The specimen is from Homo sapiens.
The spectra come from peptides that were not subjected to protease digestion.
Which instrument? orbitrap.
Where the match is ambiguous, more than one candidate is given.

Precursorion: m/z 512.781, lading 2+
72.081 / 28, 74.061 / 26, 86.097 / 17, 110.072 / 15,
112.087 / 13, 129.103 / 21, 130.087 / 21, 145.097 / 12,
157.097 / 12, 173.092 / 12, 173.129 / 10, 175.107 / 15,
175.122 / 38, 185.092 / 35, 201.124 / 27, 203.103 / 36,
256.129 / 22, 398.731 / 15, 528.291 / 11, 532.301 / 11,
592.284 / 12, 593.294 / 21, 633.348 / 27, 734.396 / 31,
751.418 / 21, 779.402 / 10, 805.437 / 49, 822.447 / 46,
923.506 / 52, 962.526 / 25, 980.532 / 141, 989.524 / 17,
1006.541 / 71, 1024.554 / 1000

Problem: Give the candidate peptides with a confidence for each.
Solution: TTATTFRAR
Chance of being right: 99%

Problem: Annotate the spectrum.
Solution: 1024.55 prec; 923.51 y8; 805.44 y7-NH3; 822.45 y7; 175.12 y1; 203.10 b2; 185.09 b2-H2O; 734.40 y6-NH3; 633.35 y5-NH3; 74.06 a1; 256.13 b3-H2O; 751.42 y6; 175.11 a2; 112.09 R-NH3 immonium; 532.30 y4-NH3; 779.40 b7